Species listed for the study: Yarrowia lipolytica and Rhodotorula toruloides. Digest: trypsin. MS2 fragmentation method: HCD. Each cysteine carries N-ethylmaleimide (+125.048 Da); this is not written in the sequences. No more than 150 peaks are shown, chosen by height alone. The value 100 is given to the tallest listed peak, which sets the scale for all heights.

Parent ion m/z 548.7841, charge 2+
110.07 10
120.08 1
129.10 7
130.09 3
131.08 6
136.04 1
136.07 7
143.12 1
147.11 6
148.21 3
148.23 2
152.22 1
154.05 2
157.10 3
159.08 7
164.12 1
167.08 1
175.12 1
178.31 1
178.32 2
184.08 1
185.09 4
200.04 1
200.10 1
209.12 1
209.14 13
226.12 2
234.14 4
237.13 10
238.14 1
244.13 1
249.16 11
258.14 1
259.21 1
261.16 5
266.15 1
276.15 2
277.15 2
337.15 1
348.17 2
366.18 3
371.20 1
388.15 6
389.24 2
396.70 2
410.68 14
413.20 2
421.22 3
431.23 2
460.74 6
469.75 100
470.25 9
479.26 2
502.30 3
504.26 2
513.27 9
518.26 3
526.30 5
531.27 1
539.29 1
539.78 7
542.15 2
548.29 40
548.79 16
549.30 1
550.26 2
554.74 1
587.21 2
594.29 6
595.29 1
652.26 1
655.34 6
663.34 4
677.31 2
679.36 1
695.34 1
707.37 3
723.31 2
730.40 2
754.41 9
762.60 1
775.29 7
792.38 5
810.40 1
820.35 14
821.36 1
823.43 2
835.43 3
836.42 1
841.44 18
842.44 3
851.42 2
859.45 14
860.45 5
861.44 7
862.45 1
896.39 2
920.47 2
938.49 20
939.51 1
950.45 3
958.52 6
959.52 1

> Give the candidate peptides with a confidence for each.
1) ASPSVEHLEK (prob. 0.99)

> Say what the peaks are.
* 110.07 = H immonium
* 129.10 = y1-H2O
* 130.09 = y1-NH3
* 131.08 = a2
* 147.11 = y1
* 157.10 = int(SP-CO)
* 159.08 = b2
* 167.08 = int(SP-H2O)
* 185.09 = int(SP)
* 258.14 = y2-H2O
* 276.15 = y2
* 348.17 = int(VEH-H2O)
* 366.18 = int(VEH)
* 389.24 = y3
* 413.20 = int(PSVE)
* 421.22 = y7++
* 460.74 = y8-H2O++
* 469.75 = y8++
* 470.25 = y8++ 13C
* 479.26 = int(VEHL)
* 504.26 = y9-H2O++
* 513.27 = y9++
* 526.30 = y4
* 539.78 = prec-H2O++
* 550.26 = int(PSVEH)
* 655.34 = y5
* 663.34 = int(PSVEHL)
* 754.41 = y6
* 823.43 = y7-H2O
* 841.44 = y7
* 842.44 = y7 13C
* 920.47 = y8-H2O
* 938.49 = y8
* 950.45 = b9

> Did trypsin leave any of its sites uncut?
Missed sites: 0.

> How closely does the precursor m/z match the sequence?
Calc. m/z 548.7853, error -2.2 ppm.